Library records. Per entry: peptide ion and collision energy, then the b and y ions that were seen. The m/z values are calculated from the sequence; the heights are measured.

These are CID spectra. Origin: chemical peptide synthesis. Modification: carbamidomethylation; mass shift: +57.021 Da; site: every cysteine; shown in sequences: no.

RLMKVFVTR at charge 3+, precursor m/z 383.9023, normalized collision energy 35
175.119 11 y1
188.121 1 y3++
201.120 2 b3++
261.655 12 y4++
265.168 3 b4++
270.192 7 b2
276.167 26 y2
311.190 11 y5++
314.702 56 b5++
375.235 89 y3
375.237 89 y6++
388.236 1 b6++
401.233 22 b3
437.770 4 b7++
440.757 3 y7++
488.294 3 b8++
497.299 5 y8++
522.303 100 y4
529.328 63 b4
621.372 12 y5
628.396 9 b5
749.467 1 y6
775.465 1 b6
874.533 1 b7
880.507 1 y7
993.591 1 y8

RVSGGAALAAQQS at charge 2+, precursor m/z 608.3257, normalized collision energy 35
234.108 10 y2
256.177 1 b2
300.167 1 b7++
343.209 2 b3
356.709 3 b8++
362.167 5 y3
392.227 10 b9++
400.230 3 b4
427.746 15 b10++
433.204 12 y4
457.252 3 b5
491.775 18 b11++
504.241 17 y5
528.289 8 b6
555.804 89 b12++
599.326 100 b7
617.325 5 y6
688.362 4 y7
712.410 37 b8
759.400 2 y8
783.447 37 b9
816.421 1 y9
854.484 30 b10
873.442 3 y10
960.474 4 y11
982.543 38 b11
1059.543 2 y12
1110.601 1 b12

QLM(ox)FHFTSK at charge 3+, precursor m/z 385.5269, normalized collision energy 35
147.113 19 y1
168.100 1 y3++
234.145 18 y2
242.150 26 b2
310.164 43 y5++
335.193 22 y3
337.160 5 b5++
383.698 5 y6++
389.185 1 b3
410.694 1 b6++
457.215 100 y7++
461.218 2 b7++
482.261 87 y4
504.734 39 b8++
513.758 11 y8++
536.254 3 b4
619.320 6 y5
673.313 2 b5
766.388 1 y6

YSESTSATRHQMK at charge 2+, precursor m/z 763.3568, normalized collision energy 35
251.103 2 b2
278.153 8 y2
380.145 3 b3
406.212 4 y3
436.232 1 y7++
467.177 3 b4
479.748 3 y8++
492.225 2 b9++
530.272 3 y9++
543.271 24 y4
560.755 3 b10++
568.225 1 b5
573.788 27 y10++
624.784 78 b11++
638.309 26 y11++
655.257 5 b6
681.825 28 y12++
690.304 100 b12++
699.372 96 y5
726.294 2 b7
800.420 20 y6
827.342 1 b8
871.457 14 y7
958.489 23 y8
983.443 29 b9
1059.536 19 y9
1120.502 35 b10
1146.568 7 y10
1248.560 21 b11
1275.611 3 y11
1362.643 2 y12
1379.601 12 b12

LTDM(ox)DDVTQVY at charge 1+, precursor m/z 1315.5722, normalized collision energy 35
409.208 1 y3
477.201 2 b4
510.256 1 y4
592.228 6 b5
609.324 1 y5
707.255 5 b6
724.351 3 y6
806.324 20 b7
839.378 1 y7
907.371 7 b8
986.414 2 y8
1035.430 29 b9
1101.440 2 y9
1134.498 100 b10
1202.488 1 y10

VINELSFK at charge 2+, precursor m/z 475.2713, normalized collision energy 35
147.113 1 y1
213.160 22 b2
294.181 2 y2
327.203 3 b3
369.195 1 y6++
381.213 6 y3
425.737 2 y7++
456.245 3 b4
494.297 4 y4
569.329 3 b5
623.340 5 y5
656.361 1 b6
737.383 100 y6
803.430 1 b7
850.467 4 y7

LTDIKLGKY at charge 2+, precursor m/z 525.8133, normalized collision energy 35
182.081 11 y1
215.139 29 b2
286.176 1 b5++
304.692 1 y5++
310.176 5 y2
330.166 26 b3
361.234 13 y6++
367.198 12 y3
371.229 1 b7++
418.747 41 y7++
435.276 26 b8++
443.250 13 b4
469.271 75 y8++
480.282 23 y4
571.345 5 b5
608.377 43 y5
684.429 14 b6
721.461 39 y6
741.451 8 b7
836.488 100 y7
869.545 22 b8
937.535 19 y8

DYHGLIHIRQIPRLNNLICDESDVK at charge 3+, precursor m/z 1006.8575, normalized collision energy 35
289.145 1 y5++
361.208 1 y3
416.156 6 b3
448.240 5 y4
473.178 3 b4
475.248 1 b8++
483.216 1 y8++
539.758 1 y9++
553.299 1 b9++
577.283 15 y5
586.262 4 b5
617.328 1 b10++
673.870 2 b11++
692.310 3 y6
699.346 4 b6
710.343 1 y12++
722.396 3 b12++
788.393 1 y13++
800.447 3 b13++
836.405 4 b7
836.920 7 y14++
852.340 7 y7
856.989 5 b14++
893.462 6 y15++
914.010 47 b15++
949.489 17 b8
965.424 6 y8
971.032 12 b16++
1027.574 5 b17++
1035.542 1 y17++
1078.509 3 y9
1084.116 24 b18++
1092.084 4 y18++
1105.590 3 b9
1160.613 7 y19++
1164.131 15 b19++
1192.551 2 y10
1217.155 4 y20++
1221.645 100 b20++
1233.649 2 b10
1273.697 4 y21++
1286.166 25 b21++
1302.208 11 y22++
1306.594 2 y11
1329.682 36 b22++
1346.733 4 b11
1370.737 5 y23++
1419.678 2 y12
1436.730 33 b24++
1443.786 1 b12
1575.780 1 y13
1599.887 1 b13
1672.832 1 y14
1712.971 1 b14
1785.916 1 y15

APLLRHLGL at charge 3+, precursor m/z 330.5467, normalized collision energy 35
132.102 2 y1
169.097 4 b2
189.123 2 y2
220.137 1 y4++
276.187 1 b5++
282.181 1 b3
298.187 1 y5++
302.207 3 y3
344.716 5 b6++
354.729 2 y6++
401.258 3 b7++
411.271 58 y7++
429.769 11 b8++
439.266 6 y4
459.798 100 y8++
551.366 1 b5
595.367 1 y5
688.425 1 b6
708.452 1 y6
821.536 1 y7

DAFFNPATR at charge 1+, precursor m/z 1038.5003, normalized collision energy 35
334.140 1 b3
347.204 1 y3
444.257 5 y4
481.208 1 b4
558.299 1 y5
595.251 1 b5
692.304 1 b6
705.368 2 y6
763.341 1 b7
852.436 2 y7
864.389 1 b8
923.473 100 y8

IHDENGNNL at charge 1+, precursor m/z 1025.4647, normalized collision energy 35
366.177 10 b3
495.220 21 b4
531.252 10 y5
609.263 34 b5
660.295 11 y6
666.284 21 b6
775.322 25 y7
780.327 60 b7
894.370 100 b8
912.381 35 y8

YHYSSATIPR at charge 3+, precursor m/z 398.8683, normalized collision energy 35
151.068 1 b2++
175.119 3 y1
193.132 3 y3++
243.655 25 y4++
272.172 100 y2
279.174 7 y5++
301.130 11 b2
319.632 4 b5++
355.151 45 b6++
366.206 1 y7++
385.256 27 y3
405.674 7 b7++
462.217 62 b8++
464.193 3 b3
486.303 51 y4
510.743 1 b9++
551.225 2 b4
557.341 2 y5
638.257 6 b5
709.294 18 b6
731.405 1 y7
810.342 7 b7
923.426 1 b8